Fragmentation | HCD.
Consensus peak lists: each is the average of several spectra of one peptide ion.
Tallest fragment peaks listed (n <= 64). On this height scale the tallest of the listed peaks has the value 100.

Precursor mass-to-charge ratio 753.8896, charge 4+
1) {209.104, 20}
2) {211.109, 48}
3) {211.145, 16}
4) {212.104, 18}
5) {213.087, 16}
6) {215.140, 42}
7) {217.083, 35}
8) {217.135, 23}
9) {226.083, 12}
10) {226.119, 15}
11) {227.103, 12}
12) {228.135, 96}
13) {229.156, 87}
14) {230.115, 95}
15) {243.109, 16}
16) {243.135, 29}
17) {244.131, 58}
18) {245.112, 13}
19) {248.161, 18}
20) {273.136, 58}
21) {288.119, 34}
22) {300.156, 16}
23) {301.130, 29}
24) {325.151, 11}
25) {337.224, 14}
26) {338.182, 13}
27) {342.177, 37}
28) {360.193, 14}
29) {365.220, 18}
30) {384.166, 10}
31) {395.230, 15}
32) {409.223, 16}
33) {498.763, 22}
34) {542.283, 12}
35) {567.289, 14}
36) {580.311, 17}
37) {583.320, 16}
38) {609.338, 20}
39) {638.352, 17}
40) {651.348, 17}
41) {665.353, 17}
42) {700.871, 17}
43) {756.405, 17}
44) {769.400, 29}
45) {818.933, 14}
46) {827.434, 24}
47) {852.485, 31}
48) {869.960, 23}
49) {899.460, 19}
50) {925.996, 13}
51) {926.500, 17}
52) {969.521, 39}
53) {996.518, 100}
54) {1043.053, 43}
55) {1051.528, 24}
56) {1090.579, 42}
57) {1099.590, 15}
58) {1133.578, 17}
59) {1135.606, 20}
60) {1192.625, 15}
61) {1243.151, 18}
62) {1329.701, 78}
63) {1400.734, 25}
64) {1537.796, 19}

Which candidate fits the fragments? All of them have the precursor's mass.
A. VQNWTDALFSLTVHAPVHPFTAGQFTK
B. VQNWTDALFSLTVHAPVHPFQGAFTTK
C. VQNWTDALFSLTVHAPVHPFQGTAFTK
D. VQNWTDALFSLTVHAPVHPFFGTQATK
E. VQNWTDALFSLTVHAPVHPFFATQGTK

Answer: A
Per candidate, the matched b and y ions number 24 for A, 21 for B, 22 for C, 21 for D and 21 for E.

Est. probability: 99%
Identified fragments: 248.161 is y2, 395.230 is y3, 580.311 is y5, 651.348 is y6, 899.460 is y8, 996.518 is y9, 498.763 is y9(2+), 1133.578 is y10, 567.289 is y10(2+), 1329.701 is y12, 665.353 is y12(2+), 1400.734 is y13, 700.871 is y13(2+), 1537.796 is y14, 769.400 is y14(2+), 818.933 is y15(2+), 925.996 is y17(2+), 969.521 is y18(2+), 1043.053 is y19(2+), 1099.590 is y20(2+), 1192.625 is y22(2+), 1243.151 is y23(2+), 228.135 is b2, 342.177 is b3, 211.109 is b2-17, 325.151 is b3-17, 209.104 is internal-HA, 212.104 is internal-TAG-18, 215.140 is internal-LT, 217.083 is internal-TD, 230.115 is internal-TAG, 243.109 is internal-QN, 273.136 is internal-NW-28, 288.119 is internal-TDA, 300.156 is internal-DAL, 301.130 is internal-NW, 338.182 is internal-TVH, 409.223 is internal-TVHA, 926.500 is y17(2+) 13C